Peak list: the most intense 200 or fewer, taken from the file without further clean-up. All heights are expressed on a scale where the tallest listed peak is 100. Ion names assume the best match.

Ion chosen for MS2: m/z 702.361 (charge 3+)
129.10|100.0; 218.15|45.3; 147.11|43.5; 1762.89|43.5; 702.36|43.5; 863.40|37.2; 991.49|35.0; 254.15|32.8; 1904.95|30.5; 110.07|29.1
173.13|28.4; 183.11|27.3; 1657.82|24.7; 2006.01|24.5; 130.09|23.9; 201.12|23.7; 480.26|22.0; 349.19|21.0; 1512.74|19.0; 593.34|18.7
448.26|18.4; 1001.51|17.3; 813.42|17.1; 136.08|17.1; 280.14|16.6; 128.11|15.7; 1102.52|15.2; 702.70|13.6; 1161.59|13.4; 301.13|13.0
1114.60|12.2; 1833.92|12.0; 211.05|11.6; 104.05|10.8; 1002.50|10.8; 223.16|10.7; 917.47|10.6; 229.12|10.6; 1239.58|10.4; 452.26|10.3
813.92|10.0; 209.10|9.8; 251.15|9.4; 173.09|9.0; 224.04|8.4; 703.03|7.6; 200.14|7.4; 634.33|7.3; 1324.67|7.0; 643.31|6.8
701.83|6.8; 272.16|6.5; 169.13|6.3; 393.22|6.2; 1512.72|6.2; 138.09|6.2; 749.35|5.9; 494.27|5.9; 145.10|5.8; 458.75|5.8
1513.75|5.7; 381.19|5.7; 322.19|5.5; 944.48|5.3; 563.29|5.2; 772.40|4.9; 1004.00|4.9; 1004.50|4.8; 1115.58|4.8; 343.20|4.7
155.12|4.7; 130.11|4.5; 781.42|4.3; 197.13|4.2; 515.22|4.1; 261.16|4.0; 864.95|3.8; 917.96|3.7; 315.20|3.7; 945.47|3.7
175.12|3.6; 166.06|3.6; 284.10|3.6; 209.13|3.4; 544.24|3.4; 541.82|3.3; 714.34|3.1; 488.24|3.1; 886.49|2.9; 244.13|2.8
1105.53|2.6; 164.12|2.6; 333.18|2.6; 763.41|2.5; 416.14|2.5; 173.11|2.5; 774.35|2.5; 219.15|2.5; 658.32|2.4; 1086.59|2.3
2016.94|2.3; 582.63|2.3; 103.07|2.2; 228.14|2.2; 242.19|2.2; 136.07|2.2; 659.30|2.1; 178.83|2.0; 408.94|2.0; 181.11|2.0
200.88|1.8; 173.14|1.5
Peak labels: y1 = 147.11, y2 = 218.15, y3 = 349.19, y4 = 448.26, y5 = 563.29, y6 = 634.33, y7 = 749.35, y8 = 863.40, y9 = 991.49, y11 = 1161.59, y12 = 1324.67, y14 = 1512.74, y15^2+ = 813.42, y16 = 1762.89, y17 = 1833.92, y17^2+ = 917.47, y18 = 1904.95, y19 = 2006.01, b2 = 201.12, b3 = 272.16, b4 = 343.20, b5 = 480.26, b6 = 593.34, b8 = 781.42, b9 = 944.48, b10 = 1001.51, b11 = 1114.60, b16 = 1657.82, y1-H2O = 129.10, y1-NH3 = 130.09, y2-H2O = 200.14, b2-H2O = 183.11, b3-H2O = 254.15, b8-H2O = 763.41, a2 = 173.13, a4 = 315.20, a5 = 452.26, internal-TA-CO = 145.10, internal-TA = 173.09, internal-AH-CO = 181.11, internal-AH = 209.10, internal-HI-CO = 223.16, internal-IK = 242.19, internal-TAA = 244.13, internal-HI = 251.15, internal-AAH = 280.14, internal-AHI = 322.19, internal-TAAH = 381.19, internal-AAHI = 393.22, internal-NDAD = 416.14, immonium M = 104.05, immonium H = 110.07, immonium Y = 136.08, y1-H2O M+1 = 130.11, y2 M+1 = 219.15, y15^2+ M+1 = 813.92, y14 M+1 = 1513.75
Proposed sequence: VTAAHISTYGIKNDADVMAK
Est. probability: 99%
Not ruled out: n/a
Matched intensity: 75%
Backbone bonds with an ion: 18 of 19
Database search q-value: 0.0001
Protein: UDP-N-acetylmuramoyl-L-alanyl-D-glutamate--2,6-diaminopimelate ligase (murE, Q03523)
Location: 252-271
Residues whose order the peaks leave open: S7-T8

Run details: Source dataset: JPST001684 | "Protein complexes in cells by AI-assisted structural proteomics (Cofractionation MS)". The sample was taken from Bacillus subtilis subsp. subtilis str. 168. Conditions of this sample: strain: 168. The proteins had been digested by trypsin. Recorded on Q Exactive.